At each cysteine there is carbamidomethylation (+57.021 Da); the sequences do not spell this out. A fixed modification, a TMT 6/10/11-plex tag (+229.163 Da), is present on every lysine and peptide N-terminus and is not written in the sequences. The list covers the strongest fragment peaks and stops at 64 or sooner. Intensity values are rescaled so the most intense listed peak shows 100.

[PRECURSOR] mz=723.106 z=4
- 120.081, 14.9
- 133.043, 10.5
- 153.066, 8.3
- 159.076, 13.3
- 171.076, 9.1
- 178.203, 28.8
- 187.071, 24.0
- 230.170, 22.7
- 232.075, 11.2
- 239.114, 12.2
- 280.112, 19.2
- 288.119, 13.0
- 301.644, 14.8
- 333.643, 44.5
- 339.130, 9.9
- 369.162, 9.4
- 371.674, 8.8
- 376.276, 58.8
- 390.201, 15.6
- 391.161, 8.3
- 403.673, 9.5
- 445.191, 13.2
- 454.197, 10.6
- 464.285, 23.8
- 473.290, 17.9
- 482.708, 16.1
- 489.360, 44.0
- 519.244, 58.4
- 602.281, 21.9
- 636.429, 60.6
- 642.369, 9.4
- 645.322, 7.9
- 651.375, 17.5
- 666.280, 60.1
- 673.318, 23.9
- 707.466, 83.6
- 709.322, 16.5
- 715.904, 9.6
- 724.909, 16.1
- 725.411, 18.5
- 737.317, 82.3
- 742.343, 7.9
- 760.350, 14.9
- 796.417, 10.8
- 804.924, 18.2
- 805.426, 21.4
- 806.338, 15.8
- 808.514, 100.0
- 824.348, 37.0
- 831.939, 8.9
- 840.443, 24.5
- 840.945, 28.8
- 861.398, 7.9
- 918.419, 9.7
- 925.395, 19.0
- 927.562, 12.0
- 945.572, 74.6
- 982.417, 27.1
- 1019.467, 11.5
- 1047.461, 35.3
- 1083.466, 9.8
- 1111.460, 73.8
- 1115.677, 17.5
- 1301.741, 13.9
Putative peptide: CEM(ox)ASTGEVACFGEGIHTAFLK
Confidence: high
Modified residues: oxidation on M3 | Share of listed intensity explained: 85% | Bond coverage: 19 of 21 | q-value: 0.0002 | Organism: Mus musculus | Precursor neutral mass: 2888.395 Da | Residues the ladder does not order: G13-E14, G15-I16
Fragment assignments: 120.08 (imm. F), 133.04 (imm. C(cam)), 159.08 (AS internal), 187.07 (GE internal), 230.17 (intact tag), 232.08 (AC internal), 239.11 (HT internal), 288.12 (TGE internal), 376.28 (y1+), 390.20 (b1+), 391.16 (FGEG internal), 464.29 (y6-H2O++), 473.29 (y6++), 489.36 (y2+), 519.24 (b2+), 602.28 (b3-CH4SO+), 636.43 (y3+), 642.37 (y10-H2O++), 651.38 (y10++), 666.28 (b3+), 673.32 (b4-CH4SO+), 707.47 (y4+), 709.32 (a4+), 715.90 (y11-H2O++), 724.91 (y11++), 725.41 (y11++ isotope), 737.32 (b4+), 760.35 (b5-CH4SO+), 796.42 (y12-NH3++), 804.92 (y12++), 805.43 (y12++ isotope), 806.34 (b5-H2O+), 808.51 (y5+), 824.35 (b5+), 840.44 (y13++), 840.95 (y13++ isotope), 861.40 (b6-CH4SO+), 918.42 (b7-CH4SO+), 925.40 (b6+), 927.56 (y6-H2O+), 945.57 (y6+), 982.42 (b7+), 1047.46 (b8-CH4SO+), 1083.47 (a8+), 1111.46 (b8+), 1115.68 (y8+), 1301.74 (y10+)

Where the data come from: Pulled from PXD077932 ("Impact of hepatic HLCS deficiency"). Species: Mus musculus. The sample: run type: fraction series; material: liver; genotype: Hlcs floxed; time: 24 h fasted; tmt mix: eGFP-injected control and iCre-injected Hlcs liver knockout; fraction: 4. The digestion used trypsin. Mass spectrometer: Orbitrap Fusion Lumos. Fragmentation method: HCD.